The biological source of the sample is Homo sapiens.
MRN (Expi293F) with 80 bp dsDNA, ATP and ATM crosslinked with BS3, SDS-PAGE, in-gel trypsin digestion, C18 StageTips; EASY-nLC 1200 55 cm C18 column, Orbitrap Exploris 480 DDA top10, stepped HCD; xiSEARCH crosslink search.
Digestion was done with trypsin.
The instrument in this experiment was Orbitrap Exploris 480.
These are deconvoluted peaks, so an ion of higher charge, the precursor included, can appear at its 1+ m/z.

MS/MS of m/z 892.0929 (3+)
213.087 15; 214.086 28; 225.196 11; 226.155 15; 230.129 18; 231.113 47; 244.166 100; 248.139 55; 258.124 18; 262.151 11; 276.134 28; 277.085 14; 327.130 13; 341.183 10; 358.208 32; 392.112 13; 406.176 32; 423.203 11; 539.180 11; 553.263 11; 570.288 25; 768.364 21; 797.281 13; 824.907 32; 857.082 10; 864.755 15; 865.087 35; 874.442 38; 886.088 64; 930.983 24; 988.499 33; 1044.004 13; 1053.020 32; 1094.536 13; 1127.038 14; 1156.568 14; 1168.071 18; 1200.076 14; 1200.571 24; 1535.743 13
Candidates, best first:
1. QFFM[Oxidation]EDIVLANH[Carbamidomethyl]PDIFNPDNPK: moderate
Observed mass: 2673.257 Da
Identified fragments: 213.087 -> int PD, 226.155 -> y2-18, 244.166 -> y2, 248.139 -> a2, 258.124 -> b2-18, 276.134 -> b2, 277.085 -> int M[Oxidation]E, 327.130 -> int NPD, 341.183 -> y3-17, 358.208 -> y3, 392.112 -> int M[Oxidation]ED, 406.176 -> b3-17, 423.203 -> b3, 539.180 -> int FM[Oxidation]ED, 553.263 -> y5-17, 570.288 -> y5, 768.364 -> y13^2, 797.281 -> b6-17, 824.907 -> y14^2, 874.442 -> y15^2, 886.088 -> p-18^3, 930.983 -> y16^2, 988.499 -> y17^2, 1053.020 -> y18^2, 1156.568 -> y10, 1168.071 -> y20-64^2, 1200.076 -> y20^2, 1200.571 -> y20^2 isotope